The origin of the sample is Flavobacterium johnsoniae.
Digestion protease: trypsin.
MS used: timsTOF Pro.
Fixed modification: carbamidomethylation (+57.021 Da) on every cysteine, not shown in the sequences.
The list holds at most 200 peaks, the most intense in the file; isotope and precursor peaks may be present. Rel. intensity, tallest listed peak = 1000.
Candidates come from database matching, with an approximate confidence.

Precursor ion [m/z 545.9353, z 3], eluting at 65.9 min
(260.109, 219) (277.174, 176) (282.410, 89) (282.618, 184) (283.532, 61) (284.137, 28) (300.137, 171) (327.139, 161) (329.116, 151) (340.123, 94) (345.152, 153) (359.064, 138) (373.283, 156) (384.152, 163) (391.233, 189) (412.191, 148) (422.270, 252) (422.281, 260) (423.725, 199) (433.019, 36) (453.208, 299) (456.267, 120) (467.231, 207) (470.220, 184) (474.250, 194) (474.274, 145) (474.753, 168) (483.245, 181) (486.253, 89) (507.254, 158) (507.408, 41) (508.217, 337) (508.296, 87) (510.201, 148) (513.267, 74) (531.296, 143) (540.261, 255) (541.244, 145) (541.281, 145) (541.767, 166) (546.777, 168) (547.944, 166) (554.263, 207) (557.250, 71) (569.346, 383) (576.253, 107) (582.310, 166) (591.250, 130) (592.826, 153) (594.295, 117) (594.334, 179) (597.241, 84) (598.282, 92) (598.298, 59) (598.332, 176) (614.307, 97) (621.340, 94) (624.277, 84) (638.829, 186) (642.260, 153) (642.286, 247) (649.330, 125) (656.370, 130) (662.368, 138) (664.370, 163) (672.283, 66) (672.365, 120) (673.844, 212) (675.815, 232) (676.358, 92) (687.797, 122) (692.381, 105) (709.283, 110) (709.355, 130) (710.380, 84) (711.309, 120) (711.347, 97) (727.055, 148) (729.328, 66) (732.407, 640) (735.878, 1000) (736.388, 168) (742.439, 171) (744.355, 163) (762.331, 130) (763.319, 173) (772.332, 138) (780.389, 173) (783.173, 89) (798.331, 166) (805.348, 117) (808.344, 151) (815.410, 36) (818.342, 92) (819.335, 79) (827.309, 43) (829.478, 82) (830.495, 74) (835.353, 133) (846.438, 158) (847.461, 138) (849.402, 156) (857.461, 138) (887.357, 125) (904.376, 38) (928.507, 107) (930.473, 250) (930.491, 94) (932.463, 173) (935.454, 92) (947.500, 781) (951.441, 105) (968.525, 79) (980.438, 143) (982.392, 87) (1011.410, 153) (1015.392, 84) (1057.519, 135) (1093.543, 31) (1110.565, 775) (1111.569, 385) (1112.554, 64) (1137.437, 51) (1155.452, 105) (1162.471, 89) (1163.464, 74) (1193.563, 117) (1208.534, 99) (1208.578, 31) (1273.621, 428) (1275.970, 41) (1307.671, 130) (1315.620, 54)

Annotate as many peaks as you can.
y3 422.28
y4 569.35
y5 732.41
y6 846.44
y6^2 423.73
y7 947.50
y7^2 474.25
y8 1110.57
y9 1273.62
b7 904.38
y7-17 930.47
y8-17 1093.54
b3-18 345.15
b4-18 508.22
b6-18 772.33
b7-17 887.36
precursor-17^3 540.26
y7^2+i 474.75
y8+i 1111.57

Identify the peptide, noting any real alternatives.
NTFYYTNYFFKK
Certainty: firm

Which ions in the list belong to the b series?
b7.

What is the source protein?
Porin (BKM63_10750, A0A1J7CKJ1), residues 552 to 563 (other genes whose proteins hold it: 1).

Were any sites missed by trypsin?
Number missed: 1, directly after K11.

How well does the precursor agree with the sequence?
Computed m/z 545.9329, giving +4.4 ppm error.